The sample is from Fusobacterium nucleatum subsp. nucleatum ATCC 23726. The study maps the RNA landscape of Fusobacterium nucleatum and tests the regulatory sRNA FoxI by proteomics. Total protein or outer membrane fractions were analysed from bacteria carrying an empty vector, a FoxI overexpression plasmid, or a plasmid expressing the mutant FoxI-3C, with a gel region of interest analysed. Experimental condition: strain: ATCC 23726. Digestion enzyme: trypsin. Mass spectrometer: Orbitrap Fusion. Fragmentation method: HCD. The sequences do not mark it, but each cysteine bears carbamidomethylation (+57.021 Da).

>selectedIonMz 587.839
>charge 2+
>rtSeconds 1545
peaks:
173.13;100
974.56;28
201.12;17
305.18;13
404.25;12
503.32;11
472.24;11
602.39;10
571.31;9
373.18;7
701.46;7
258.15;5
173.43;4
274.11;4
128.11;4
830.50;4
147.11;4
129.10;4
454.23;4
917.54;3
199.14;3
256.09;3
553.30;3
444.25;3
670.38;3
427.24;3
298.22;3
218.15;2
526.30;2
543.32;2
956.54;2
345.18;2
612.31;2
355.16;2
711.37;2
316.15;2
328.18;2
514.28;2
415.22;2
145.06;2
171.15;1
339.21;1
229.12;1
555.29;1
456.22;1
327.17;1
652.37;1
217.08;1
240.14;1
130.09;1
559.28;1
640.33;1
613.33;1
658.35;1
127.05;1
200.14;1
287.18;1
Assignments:
  147.11 y1
  218.15 y2
  305.18 y3
  404.25 y4
  503.32 y5
  602.39 y6
  701.46 y7
  830.50 y8
  917.54 y9
  974.56 y10
  201.12 b2
  258.15 b3
  345.18 b4
  129.10 y1-18
  130.09 y1-17
  200.14 y2-18
  287.18 y3-18
  956.54 y10-18
  240.14 b3-18
  327.17 b4-18
  456.22 b5-18
  555.29 b6-18
  173.13 a2
  127.05 internal GS-18
  145.06 internal GS
  171.15 internal VV-28
  199.14 internal VV
  217.08 internal SE
  229.12 internal EV
  256.09 internal GSE-18
  274.11 internal GSE
  298.22 internal VVV
  316.15 internal SEV
  373.18 internal GSEV
Best hit: SIGSEVVVVSAK 0.99
Chemical formula: C51H91N13O18
Matched intensity: 80%
Bond coverage: 10 of 11
Taxon: Fusobacterium nucleatum
Observed mass: 1173.663 Da
Residues the ladder does not order: S1-I2